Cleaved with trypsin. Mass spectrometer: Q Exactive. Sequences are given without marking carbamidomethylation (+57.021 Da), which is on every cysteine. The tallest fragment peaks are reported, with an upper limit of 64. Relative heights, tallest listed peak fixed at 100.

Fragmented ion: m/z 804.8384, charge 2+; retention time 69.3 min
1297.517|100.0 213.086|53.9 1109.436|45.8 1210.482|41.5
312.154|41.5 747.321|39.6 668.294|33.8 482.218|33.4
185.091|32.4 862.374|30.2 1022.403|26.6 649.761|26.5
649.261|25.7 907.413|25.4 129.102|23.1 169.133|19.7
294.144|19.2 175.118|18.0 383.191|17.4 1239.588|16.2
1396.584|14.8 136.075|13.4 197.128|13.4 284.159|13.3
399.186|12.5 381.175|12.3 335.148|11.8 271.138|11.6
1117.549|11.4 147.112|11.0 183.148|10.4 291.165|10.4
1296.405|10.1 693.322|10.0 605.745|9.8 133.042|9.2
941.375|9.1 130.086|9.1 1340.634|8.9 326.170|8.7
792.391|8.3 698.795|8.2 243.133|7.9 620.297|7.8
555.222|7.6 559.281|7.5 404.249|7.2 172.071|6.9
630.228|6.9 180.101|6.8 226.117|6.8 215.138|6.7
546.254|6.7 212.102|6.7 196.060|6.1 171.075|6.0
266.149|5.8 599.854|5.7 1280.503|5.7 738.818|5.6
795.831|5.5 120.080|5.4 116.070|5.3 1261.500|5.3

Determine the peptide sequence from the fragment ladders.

Precursor at m/z 804.8384 and 2+, hence neutral mass 1607.662 Da.

y ladder, read from the C-terminal end, beginning with water plus a proton (19.018):
y1 175.118: +156.100 = R
y2 335.148: +160.030 = C(+57.02)
y3 482.218: +147.070 = F
y4 668.294: +186.076 = W
y6 862.374: +194.080 = a gap (could be G + H, in either order)
y7 1022.403: +160.029 = C(+57.02)
y8 1109.436: +87.033 = S
y9 1210.482: +101.046 = T
y10 1297.517: +87.035 = S
y11 1396.584: +99.067 = V
Whole peptide (MH+) minus the last y ion: 212.09 = a gap (could be D + P, in either order)

b series, N-terminal end first, starting from the mass of a proton (1.007):
b2 213.086: +212.079 = a gap (could be D + P, in either order)
b3 312.154: +99.068 = V
b4 399.186: +87.032 = S
b? 941.375: +542.189 = residues not identified by this step

From these steps alone: [212.079]VSTSC[194.080]WFCR.

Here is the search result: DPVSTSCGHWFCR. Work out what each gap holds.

Gap 212.079 -> DP (212.080)
Gap 194.080 -> GH (194.080)
Whole peptide: calculated 1607.661 Da, measured 1607.662.

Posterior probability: 99%
Fragment matches:
120.080,imm. F
133.042,imm. C(cam)
169.133,int PV-CO
175.118,y1
185.091,a2
197.128,int PV
213.086,b2
284.159,a3
294.144,b3-H2O
312.154,b3
335.148,y2
381.175,b4-H2O
399.186,b4
482.218,y3
555.222,y8^2
605.745,y9^2
649.261,y10^2
649.761,y10^2+i
668.294,y4
698.795,y11^2
747.321,y12^2
795.831,precursor-H2O^2
862.374,y6
941.375,b9
1022.403,y7
1109.436,y8
1210.482,y9
1297.517,y10
1396.584,y11